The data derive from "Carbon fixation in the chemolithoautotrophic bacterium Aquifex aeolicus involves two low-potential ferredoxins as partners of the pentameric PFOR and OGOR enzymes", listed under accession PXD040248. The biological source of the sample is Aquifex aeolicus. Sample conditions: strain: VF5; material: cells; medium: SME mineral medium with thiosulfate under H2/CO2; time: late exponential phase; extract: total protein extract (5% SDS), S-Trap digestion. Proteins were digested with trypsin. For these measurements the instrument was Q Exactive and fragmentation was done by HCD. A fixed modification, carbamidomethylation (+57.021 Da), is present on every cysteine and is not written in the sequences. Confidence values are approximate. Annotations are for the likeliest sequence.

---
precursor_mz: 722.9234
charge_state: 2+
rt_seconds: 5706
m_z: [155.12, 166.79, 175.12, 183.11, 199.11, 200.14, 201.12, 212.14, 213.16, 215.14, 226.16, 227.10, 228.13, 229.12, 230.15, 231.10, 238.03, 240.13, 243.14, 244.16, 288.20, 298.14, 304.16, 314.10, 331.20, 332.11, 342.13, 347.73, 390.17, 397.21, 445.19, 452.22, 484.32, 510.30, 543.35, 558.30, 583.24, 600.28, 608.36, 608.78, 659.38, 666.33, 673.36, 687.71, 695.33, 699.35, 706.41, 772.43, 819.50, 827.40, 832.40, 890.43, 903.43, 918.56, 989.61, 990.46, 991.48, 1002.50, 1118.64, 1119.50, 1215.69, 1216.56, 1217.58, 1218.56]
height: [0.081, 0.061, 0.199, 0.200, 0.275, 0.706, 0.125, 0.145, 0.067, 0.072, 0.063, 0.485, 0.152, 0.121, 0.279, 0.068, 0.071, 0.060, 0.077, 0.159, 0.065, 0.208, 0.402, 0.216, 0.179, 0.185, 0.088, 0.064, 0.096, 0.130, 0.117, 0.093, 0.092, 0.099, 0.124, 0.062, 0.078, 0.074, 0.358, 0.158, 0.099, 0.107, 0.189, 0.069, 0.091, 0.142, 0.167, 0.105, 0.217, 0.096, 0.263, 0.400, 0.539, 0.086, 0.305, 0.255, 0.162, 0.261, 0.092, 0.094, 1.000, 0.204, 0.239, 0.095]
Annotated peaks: b2-H2O (212.14) | y2-H2O (226.16) | b2 (230.15) | y2 (244.16) | int(PEA) (298.14) | y3 (331.20) | int(PEAV) (397.21) | y5 (543.35) | y11²⁺ (608.36) | y6 (706.41) | y7 (819.50) | y8 (918.56) | y9 (989.61) | y10 (1118.64) | y11 (1215.69)
Putative peptide: TKPEAVLYVISPK
Est. probability: 0.99
Elemental formula: C68H113N15O19
Precursor mass error: -1.0 ppm
From protein: FMN-binding domain-containing protein (aq_1263, O67302)
Position in protein: 98-110
Taxon: Aquifex aeolicus
Precursor neutral mass: 1443.832 Da
Apparently also in the isolation window: DSELVAHLYDER [z=2] - y1 (175.12) | y2 (304.16) | b3 (332.11) | b4 (445.19) | y5 (695.33) | y6 (832.40) | y7 (903.43) | y8 (1002.50)